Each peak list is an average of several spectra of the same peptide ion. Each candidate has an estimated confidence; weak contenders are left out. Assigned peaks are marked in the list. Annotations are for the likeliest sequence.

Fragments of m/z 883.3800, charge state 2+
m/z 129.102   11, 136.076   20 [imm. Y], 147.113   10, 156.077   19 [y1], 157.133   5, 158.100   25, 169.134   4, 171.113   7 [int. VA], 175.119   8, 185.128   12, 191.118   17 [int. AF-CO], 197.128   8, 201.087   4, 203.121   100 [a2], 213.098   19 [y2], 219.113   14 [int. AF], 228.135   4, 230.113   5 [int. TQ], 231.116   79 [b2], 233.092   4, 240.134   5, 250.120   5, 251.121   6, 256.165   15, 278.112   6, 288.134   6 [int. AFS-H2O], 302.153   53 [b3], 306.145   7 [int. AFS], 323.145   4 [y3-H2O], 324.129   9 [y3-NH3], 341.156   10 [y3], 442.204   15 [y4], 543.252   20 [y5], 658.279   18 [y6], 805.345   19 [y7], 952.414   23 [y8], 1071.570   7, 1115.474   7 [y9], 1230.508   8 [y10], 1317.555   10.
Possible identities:
#1 MVAFSN[+0.9840]YFFDTTQGH: 99%
Mods: deamidation on N6
Elemental formula: C81H108N18O25S
Intensity explained: 76%
Bonds covered: 12 of 14
Taxon: Escherichia coli

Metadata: The material is from Escherichia coli. MS/MS fragmentation: HCD.